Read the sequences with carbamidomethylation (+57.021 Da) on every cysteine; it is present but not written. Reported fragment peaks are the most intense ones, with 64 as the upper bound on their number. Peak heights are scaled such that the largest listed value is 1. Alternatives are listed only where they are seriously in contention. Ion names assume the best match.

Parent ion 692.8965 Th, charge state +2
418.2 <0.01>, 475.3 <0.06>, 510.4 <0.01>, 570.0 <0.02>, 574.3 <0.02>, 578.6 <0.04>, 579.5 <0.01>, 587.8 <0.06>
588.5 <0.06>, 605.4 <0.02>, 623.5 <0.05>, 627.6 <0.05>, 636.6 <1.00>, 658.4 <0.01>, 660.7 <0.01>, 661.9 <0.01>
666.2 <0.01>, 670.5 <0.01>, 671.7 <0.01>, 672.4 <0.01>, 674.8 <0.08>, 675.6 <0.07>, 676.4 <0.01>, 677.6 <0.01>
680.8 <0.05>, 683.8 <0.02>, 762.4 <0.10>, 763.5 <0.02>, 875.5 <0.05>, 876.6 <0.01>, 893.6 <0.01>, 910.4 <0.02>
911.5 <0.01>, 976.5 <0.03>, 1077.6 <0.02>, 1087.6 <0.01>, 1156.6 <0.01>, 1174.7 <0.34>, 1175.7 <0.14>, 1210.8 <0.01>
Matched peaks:
y(5): 475.3
y(6): 574.3
y(7): 675.6
y(8): 762.4
y(9): 875.5
y(10): 976.5
y(12): 1174.7
y(12)^2: 587.8
y(13)^2: 636.6
b(6): 623.5
y(13)-H2O^2: 627.6
y(7) isotope: 676.4
y(8) isotope: 763.5
y(9) isotope: 876.6
y(12) isotope: 1175.7
Candidates, best first:
  IPPTTLSTVGSGVR (confidence 99%)
Molecular formula: C60H105N17O20; Calculated mass: 1383.7722 Da; Share of listed intensity explained: 80%; Cleavages seen: 8 of 13; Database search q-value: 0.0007; Species: Trypanosoma brucei; Neutral mass: 1383.778 Da

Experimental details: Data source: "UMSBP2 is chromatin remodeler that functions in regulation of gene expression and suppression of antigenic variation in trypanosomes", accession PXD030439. The sample analysed here came from Trypanosoma brucei. The study examines whether the Trypanosoma brucei zinc-finger protein UMSBP2 acts as a chromatin remodeler. Proteins binding UMSBP2 were captured from cell lysate on an affinity column carrying UMSBP2, eluted with high salt, separated by SDS-PAGE, and gel bands were identified by LC-MS/MS. The sample: material: cell lysate; treatment: affinity pull-down with TbUMSBP2 bait; extract: high-salt eluate, SDS-PAGE gel band, tryptic digest. Protein cleavage by trypsin. Spectra from LTQ Orbitrap, fragmentation method CID. Fragments were measured at unit resolution, so match them within 0.5 m/z.